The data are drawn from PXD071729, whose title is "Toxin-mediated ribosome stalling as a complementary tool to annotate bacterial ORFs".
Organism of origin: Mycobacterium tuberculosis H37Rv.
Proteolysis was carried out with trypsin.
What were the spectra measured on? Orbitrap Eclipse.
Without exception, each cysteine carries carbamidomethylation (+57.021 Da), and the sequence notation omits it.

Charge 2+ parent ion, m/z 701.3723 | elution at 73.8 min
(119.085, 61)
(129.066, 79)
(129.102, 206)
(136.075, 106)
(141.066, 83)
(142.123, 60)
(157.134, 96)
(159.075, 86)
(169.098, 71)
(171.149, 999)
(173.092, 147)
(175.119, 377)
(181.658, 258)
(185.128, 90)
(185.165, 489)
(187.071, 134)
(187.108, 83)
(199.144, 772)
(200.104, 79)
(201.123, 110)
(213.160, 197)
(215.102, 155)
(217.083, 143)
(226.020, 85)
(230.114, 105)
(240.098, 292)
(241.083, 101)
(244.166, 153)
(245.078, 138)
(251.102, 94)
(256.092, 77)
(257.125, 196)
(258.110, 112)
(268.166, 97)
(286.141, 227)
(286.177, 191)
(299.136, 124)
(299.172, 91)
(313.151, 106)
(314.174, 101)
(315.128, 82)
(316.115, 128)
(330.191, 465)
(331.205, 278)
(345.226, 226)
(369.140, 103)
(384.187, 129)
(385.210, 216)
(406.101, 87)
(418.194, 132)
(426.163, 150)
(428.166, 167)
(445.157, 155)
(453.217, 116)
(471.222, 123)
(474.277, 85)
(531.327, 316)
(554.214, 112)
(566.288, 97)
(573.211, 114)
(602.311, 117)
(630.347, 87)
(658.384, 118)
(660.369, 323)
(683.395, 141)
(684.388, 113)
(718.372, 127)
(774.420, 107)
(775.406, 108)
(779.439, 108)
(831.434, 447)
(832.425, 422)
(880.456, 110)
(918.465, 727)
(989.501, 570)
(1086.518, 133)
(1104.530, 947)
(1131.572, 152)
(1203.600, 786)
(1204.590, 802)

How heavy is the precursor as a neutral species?
Result 1400.730 Da; calc: (m/z − 1.00728) × 2.

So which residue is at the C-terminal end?
R, arginine.

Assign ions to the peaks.
175.119 -> y1 | 531.327 -> y5 | 660.369 -> y6 | 831.434 -> y8 | 918.465 -> y9 | 989.501 -> y10 | 1104.530 -> y11 | 1203.600 -> y12 | 199.144 -> b2 | 1086.518 -> y11-H2O | 171.149 -> a2 | 141.066 -> int AS-H2O | 159.075 -> int AS | 187.071 -> int DA | 187.108 -> int VD-CO | 201.123 -> int SI | 215.102 -> int VD | 217.083 -> int ES | 286.141 -> int VDA | 314.174 -> int VVD | 385.210 -> int VVDA

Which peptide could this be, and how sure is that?
VVVDASGNESIGVR - 99%

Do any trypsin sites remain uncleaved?
It has none.

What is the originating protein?
Dihydrolipoyllysine-residue acetyltransferase component of pyruvate dehydrogenase complex (dlaT, P9WIS7), residues 499 to 512.

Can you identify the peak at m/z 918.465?
m/z 918.465 corresponds to y9, i.e. the last 9 residues (SGNESIGVR), charge 1+.